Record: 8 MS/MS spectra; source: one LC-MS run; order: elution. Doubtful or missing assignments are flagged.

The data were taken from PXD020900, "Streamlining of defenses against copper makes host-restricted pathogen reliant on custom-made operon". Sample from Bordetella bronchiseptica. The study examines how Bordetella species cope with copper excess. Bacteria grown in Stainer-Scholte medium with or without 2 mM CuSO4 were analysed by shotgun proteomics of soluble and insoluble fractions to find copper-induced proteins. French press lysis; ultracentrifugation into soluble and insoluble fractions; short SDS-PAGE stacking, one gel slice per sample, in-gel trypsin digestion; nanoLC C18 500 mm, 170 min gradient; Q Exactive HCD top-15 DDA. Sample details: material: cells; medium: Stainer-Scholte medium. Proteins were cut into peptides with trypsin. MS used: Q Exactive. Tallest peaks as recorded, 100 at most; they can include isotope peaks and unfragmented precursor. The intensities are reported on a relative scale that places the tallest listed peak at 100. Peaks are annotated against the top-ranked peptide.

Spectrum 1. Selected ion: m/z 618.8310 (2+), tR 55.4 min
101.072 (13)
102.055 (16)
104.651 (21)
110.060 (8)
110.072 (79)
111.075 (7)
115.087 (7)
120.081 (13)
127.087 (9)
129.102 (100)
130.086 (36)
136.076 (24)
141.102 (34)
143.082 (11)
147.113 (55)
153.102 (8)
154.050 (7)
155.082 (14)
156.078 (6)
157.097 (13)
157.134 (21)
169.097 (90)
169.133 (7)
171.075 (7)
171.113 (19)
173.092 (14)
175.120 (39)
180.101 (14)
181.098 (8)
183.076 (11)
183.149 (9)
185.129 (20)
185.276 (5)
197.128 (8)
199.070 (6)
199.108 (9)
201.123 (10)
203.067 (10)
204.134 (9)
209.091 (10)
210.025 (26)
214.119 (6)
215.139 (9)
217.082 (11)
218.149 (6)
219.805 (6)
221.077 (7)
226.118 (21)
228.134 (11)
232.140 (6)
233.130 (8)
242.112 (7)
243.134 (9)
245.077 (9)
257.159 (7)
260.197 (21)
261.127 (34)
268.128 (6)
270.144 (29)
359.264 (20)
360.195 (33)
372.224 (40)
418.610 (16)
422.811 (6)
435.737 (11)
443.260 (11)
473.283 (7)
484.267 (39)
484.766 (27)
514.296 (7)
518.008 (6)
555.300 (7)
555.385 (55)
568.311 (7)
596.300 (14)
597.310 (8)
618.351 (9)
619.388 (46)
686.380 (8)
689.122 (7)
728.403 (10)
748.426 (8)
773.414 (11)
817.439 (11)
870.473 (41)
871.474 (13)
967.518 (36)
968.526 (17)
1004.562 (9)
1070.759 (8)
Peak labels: no assignments
Proposed peptide: no peptide assigned

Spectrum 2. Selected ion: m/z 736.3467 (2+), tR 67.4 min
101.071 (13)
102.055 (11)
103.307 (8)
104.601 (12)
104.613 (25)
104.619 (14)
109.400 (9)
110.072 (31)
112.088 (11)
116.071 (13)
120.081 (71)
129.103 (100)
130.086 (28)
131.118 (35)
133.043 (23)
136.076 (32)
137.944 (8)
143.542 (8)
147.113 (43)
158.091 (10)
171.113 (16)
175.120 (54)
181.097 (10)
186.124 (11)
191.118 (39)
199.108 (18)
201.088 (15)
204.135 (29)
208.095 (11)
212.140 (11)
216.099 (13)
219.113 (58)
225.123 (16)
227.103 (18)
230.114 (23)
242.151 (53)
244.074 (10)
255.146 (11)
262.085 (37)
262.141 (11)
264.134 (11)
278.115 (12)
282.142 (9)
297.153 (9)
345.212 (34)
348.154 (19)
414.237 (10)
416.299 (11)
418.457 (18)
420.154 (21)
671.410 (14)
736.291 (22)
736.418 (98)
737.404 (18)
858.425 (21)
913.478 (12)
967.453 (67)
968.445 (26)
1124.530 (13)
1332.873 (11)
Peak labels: no assignments
Proposed peptide: no peptide assigned

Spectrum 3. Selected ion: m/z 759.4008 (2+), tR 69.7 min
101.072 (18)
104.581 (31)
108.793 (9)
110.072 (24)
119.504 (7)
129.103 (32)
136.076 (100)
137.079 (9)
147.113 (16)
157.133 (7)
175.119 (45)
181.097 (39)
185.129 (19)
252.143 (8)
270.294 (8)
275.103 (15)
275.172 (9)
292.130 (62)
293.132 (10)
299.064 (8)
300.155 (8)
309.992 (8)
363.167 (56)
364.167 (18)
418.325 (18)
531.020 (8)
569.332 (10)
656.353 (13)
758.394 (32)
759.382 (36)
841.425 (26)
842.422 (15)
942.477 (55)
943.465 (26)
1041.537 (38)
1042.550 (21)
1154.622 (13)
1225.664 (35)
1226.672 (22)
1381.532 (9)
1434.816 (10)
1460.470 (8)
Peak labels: no assignments
Proposed peptide: no peptide assigned
Several fragments fit a peptide of similar m/z: YQALVTGQSGTVHR [z=2] - y1 175.119, b2 292.130, b3 363.167, y8 841.425, y9 942.477, y10 1041.537, y11 1154.622, y12 1225.664

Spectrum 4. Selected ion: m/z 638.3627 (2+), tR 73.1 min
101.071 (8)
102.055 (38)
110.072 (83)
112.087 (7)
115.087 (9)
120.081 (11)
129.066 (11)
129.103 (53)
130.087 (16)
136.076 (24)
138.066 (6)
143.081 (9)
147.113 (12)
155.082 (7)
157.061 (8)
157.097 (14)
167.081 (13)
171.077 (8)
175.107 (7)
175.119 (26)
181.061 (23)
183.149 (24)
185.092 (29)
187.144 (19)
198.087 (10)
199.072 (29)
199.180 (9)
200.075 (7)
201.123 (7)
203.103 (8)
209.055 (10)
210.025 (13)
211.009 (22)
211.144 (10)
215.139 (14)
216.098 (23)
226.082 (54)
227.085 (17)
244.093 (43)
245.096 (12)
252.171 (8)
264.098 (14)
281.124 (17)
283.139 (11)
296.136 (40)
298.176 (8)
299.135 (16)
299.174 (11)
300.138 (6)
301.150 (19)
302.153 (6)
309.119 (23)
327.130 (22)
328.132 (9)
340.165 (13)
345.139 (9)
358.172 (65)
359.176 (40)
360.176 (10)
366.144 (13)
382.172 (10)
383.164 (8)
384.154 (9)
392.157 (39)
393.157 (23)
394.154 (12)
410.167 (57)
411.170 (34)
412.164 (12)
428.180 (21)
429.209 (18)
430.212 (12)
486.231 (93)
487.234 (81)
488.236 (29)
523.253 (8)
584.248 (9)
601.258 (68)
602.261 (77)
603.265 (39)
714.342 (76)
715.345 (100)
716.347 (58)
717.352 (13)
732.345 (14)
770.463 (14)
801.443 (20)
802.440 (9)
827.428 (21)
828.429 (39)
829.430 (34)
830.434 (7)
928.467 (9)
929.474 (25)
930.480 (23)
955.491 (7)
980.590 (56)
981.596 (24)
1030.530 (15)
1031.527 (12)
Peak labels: {"175.119": "y1 +R", "980.590": "y9", "296.136": "b3 +TGH", "101.071": "imm(Q)", "110.072": "imm(H)", "112.087": "imm(R-NH3)", "981.596": "y9 M+1"}
Proposed peptide: TGHPISGQPLLR, 75%

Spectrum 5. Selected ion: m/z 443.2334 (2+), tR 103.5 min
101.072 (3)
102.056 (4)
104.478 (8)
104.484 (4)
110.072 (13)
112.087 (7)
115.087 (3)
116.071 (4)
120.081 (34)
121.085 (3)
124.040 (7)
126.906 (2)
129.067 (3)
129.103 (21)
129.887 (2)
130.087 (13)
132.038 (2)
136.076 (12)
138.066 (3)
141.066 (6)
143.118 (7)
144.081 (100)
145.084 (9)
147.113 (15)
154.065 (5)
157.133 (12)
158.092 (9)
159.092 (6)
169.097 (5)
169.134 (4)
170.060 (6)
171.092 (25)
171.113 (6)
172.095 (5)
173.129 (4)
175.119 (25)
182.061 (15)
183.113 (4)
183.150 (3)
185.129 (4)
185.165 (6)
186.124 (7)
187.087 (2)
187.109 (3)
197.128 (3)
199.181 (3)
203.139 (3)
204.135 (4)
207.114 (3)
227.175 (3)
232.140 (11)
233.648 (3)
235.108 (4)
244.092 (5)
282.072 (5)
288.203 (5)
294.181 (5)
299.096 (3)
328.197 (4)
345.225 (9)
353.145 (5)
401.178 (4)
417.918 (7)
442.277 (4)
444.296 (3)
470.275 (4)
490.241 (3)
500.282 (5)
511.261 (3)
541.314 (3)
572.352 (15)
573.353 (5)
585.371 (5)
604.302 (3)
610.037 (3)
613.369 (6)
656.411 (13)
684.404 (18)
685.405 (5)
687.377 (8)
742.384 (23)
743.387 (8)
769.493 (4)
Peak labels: no assignments
Proposed peptide: no confident match

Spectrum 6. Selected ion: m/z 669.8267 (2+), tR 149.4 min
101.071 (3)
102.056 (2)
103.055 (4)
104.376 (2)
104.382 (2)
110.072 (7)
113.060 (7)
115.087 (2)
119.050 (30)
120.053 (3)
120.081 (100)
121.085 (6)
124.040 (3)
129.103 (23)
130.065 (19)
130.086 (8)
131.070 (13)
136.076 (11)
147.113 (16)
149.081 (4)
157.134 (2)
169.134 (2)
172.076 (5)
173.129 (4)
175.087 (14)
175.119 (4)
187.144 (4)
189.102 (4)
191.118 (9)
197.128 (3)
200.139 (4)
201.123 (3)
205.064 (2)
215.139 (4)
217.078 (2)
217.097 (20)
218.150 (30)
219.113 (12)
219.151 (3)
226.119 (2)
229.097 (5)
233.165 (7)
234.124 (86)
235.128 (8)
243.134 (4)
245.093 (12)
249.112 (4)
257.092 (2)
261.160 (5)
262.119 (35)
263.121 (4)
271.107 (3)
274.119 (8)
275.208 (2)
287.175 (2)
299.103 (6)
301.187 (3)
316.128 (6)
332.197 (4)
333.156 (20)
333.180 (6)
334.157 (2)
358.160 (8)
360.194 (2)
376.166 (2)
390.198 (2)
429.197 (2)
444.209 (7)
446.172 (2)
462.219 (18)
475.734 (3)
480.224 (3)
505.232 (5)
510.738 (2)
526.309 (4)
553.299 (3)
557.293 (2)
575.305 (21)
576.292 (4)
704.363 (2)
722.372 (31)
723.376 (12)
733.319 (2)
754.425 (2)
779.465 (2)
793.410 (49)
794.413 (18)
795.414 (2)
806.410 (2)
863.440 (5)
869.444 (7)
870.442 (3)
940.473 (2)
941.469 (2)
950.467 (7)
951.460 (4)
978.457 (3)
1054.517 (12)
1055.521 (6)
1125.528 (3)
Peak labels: {"147.113": "y1 +K", "333.180": "y3 +EG", "390.198": "y4 +G", "129.103": "y1-H2O", "130.086": "y1-NH3", "444.209": "y5-NH3", "102.056": "imm(E)", "110.072": "imm(H)"}
Proposed peptide: HRIDGDPSAGEGK, 50%

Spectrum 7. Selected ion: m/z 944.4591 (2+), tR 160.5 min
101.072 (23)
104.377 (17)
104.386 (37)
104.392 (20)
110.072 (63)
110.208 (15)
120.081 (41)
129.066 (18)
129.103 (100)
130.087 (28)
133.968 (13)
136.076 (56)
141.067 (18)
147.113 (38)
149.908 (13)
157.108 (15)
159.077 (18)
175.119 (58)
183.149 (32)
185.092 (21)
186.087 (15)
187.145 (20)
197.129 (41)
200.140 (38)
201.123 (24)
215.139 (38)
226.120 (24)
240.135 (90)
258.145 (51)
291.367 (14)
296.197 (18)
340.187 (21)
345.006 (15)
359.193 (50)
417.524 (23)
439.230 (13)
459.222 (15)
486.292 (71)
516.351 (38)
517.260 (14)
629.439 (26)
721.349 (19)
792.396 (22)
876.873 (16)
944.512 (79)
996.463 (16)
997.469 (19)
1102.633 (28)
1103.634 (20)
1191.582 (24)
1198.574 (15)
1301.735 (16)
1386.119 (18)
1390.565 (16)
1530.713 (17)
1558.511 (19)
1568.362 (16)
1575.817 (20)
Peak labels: no assignments
Proposed peptide: unidentified

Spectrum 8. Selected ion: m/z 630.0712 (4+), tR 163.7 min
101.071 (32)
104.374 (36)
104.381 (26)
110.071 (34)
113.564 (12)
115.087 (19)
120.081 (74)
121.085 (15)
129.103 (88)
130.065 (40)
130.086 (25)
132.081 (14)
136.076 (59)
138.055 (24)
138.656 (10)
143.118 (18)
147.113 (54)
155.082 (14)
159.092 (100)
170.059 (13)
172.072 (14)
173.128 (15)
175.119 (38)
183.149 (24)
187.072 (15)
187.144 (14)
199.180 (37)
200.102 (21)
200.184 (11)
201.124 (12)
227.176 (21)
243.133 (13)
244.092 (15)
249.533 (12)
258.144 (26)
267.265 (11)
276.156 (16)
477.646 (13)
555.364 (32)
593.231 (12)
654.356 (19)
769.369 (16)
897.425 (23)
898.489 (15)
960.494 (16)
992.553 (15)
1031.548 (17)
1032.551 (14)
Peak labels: {"147.113": "y1 +K", "276.156": "y2 +E", "654.356": "b6", "769.369": "b7 +D", "897.425": "b8 +Q", "129.103": "y1-H2O", "130.086": "y1-NH3", "258.144": "y2-H2O", "101.071": "imm(Q)", "136.076": "imm(Y)", "159.092": "imm(W)"}
Proposed peptide: KPLEDADQWNGVQDKLQYLEK, 90%
Explained intensity: 38%; Backbone bonds with an ion: 5 of 20